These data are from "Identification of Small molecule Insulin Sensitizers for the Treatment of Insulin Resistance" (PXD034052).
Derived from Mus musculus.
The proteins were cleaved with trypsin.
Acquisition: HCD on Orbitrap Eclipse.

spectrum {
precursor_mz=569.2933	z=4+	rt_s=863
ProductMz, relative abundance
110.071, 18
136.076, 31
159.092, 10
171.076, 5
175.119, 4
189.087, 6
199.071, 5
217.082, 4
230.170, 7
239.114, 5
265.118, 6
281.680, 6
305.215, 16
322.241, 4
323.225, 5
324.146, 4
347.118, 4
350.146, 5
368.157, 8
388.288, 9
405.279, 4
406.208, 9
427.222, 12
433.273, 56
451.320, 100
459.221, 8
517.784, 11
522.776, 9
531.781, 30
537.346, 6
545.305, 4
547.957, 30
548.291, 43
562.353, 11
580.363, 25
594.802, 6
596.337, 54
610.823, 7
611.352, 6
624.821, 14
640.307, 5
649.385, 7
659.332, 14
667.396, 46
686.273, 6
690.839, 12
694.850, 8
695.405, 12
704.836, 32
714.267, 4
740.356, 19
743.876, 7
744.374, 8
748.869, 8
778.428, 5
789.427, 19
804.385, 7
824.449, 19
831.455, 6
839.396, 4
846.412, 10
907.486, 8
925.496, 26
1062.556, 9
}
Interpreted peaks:
m/z 451.32: y1
m/z 580.36: y2
m/z 667.40: y3
m/z 433.27: b1
m/z 596.34: b2
m/z 695.41: b3
m/z 824.45: b4
m/z 925.50: b5
m/z 1062.56: b6
m/z 531.78: b6^2
m/z 624.82: b7^2
m/z 704.84: b8^2
m/z 740.36: b9^2
m/z 804.39: b10^2
m/z 562.35: y2-H2O
m/z 281.68: y2-H2O^2
m/z 649.39: y3-H2O
m/z 778.43: y4-NH3
m/z 907.49: b5-H2O
m/z 522.78: b6-H2O^2
m/z 405.28: a1
m/z 189.09: internal-SE-CO
m/z 199.07: internal-SE-H2O
m/z 217.08: internal-SE
m/z 239.11: internal-TH
m/z 324.15: internal-HW
m/z 347.12: internal-WC[Carbamidomethyl]
m/z 350.15: internal-ETH-H2O
m/z 368.16: internal-ETH
m/z 110.07: imm H
m/z 136.08: imm Y
m/z 159.09: imm W
m/z 305.22: cleaved tag
Shortlist: {"[TMTpro]-QYVETHWC[Carbamidomethyl]AQSEK[TMTpro]": "high"}
Chemical formula: C88[13C]14H154N22[15N]4O30S; Calculated monoisotopic mass: 2273.1396 Da; Bonds covered: 12 of 12; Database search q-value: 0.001; From protein: Importin-9 (Ipo9, Q91YE6); Residues: 83-95; Order taken from the database: none